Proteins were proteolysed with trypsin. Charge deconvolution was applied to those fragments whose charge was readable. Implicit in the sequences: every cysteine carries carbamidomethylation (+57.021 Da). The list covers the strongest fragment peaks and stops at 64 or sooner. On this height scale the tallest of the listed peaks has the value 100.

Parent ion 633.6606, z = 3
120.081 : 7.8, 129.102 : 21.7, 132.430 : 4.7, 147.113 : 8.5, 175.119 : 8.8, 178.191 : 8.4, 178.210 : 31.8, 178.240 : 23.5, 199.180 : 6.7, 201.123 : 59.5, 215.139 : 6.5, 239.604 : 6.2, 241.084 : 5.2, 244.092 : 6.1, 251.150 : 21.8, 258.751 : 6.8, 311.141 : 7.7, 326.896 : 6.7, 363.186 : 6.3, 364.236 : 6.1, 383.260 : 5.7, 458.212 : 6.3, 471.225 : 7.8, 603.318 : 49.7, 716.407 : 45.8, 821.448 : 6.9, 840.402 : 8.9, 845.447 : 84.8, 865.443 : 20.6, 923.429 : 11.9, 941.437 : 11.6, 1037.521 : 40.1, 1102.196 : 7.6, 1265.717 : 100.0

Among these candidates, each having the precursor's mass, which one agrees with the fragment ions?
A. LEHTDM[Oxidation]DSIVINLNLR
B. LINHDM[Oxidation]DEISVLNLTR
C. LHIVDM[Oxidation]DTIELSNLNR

C - LHIVDM[Oxidation]DTIELSNLNR.

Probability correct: 99%
Fragment annotation: y1 175.12 | b2 251.15 | b6++ 363.19 | b3 364.24 | b8++ 471.23 | y5 603.32 | y6 716.41 | b7 840.40 | y7 845.45 | b8-H2O 923.43 | b8 941.44